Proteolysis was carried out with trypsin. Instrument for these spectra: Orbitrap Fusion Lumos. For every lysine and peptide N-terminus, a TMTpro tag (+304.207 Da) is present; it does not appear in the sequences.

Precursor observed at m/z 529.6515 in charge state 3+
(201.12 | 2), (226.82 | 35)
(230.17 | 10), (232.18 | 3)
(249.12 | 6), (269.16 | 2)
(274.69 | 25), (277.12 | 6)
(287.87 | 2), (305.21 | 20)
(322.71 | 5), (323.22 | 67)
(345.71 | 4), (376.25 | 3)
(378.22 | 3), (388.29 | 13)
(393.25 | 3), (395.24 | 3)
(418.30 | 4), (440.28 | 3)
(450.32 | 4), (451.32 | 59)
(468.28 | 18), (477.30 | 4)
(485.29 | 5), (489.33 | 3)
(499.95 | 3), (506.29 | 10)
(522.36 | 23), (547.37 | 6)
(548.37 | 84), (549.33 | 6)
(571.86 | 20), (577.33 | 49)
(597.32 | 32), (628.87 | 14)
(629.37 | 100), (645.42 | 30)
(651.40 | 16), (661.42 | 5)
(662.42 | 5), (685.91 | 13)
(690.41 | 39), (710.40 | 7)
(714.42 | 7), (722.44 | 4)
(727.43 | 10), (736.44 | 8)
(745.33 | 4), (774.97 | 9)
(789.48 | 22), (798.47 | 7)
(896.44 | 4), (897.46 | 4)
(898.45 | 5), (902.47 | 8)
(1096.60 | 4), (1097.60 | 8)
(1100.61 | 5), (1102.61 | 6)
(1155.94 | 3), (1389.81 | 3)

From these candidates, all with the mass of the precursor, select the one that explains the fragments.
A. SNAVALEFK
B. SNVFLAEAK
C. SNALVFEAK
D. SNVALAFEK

The answer is C. b and y ions matched in the spectrum: 4 for A, 5 for B, 8 for C and 5 for D.

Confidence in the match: 0.99
Peak assignments:
* 305.21 = whole tag
* 451.32 = y1
* 506.29 = b2
* 522.36 = y2
* 549.33 = a3
* 577.33 = b3
* 651.40 = y3
* 662.42 = a4
* 690.41 = b4
* 789.48 = b5
* 798.47 = y4